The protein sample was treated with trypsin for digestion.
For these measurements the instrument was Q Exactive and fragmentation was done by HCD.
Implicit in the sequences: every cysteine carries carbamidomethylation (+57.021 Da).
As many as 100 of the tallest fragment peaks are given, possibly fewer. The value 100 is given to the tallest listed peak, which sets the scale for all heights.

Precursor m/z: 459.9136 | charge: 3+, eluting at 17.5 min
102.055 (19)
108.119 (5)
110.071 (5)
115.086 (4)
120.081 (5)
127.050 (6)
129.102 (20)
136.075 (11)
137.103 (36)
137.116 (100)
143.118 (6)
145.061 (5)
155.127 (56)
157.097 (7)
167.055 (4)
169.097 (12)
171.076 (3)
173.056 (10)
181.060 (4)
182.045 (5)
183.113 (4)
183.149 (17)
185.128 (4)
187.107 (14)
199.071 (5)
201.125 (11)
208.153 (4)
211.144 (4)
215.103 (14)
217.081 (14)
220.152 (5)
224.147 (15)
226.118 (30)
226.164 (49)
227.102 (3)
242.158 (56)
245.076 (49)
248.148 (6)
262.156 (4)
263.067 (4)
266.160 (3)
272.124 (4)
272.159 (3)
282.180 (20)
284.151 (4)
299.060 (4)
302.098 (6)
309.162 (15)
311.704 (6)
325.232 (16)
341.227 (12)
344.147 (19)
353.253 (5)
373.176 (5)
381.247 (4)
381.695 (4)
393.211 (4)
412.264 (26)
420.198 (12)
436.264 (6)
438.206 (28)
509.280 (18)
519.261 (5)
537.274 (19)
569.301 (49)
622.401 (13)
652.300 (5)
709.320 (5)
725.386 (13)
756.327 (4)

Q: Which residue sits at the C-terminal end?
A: Lysine (K)

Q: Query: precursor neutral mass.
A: 1376.719 Da, from (m/z − 1.00728) × 3.

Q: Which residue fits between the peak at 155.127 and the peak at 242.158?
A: Spacing 87.031 -> serine (S), residue mass 87.032.

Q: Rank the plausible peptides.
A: VDM(+15.99)K(+8.01)EEPLAVSK(+8.01)
Confidence: secure

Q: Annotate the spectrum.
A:
102.055: E immonium
137.116: y1-H2O
155.127: y1
187.107: a2
215.103: b2
224.147: y2-H2O
242.158: y2
282.180: int. PLA
311.704: y6^2+
341.227: y3
381.247: int. PLAV
412.264: y4
519.261: b9^2+
622.401: y6
756.327: b6

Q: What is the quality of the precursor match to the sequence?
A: theoretical_mz=459.9137; error=-0.2 ppm.